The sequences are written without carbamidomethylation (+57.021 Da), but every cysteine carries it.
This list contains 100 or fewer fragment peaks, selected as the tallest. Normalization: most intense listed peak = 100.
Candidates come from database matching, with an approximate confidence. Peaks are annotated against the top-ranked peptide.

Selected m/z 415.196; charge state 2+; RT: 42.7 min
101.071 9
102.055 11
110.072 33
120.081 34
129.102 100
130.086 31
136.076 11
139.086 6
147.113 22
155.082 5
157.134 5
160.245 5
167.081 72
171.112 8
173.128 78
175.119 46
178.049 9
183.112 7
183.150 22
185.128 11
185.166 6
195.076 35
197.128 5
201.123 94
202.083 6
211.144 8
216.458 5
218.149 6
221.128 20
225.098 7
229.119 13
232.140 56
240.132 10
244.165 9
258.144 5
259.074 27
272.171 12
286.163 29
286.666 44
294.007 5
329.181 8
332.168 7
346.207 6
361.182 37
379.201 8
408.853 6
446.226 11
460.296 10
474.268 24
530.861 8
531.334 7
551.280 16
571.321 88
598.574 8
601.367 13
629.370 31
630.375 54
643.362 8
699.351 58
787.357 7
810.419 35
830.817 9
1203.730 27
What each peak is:
- 571.32: y5
- 232.14: y2
- 175.12: y1
- 361.18: y3
- 195.08: b2-CH4SO
- 286.16: y5^2+
- 259.07: b2
- 474.27: y4
- 102.06: immonium E
- 101.07: immonium Q
Putative IDs: {"[-17.0265]-QM[+15.9949]PLEGR": "99%"}
Mods: cyclisation to pyroglutamate on the N-terminus and oxidation on M2
Elemental formula: C34H56N10O12S
Monoisotopic mass: 828.3800 Da
Matched intensity: 26%
Bond coverage: 5 of 6
Taxon: Drosophila melanogaster
Neutral mass: 828.377 Da

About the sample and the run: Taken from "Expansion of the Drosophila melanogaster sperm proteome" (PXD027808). The sample derives from Drosophila melanogaster. The sample: strain: w1118; material: sperm from seminal vesicles; time: 7 days old; medium: cornmeal medium. Enzymatic digestion was performed using trypsin. The mass spectrometer used for acquisition was Q Exactive.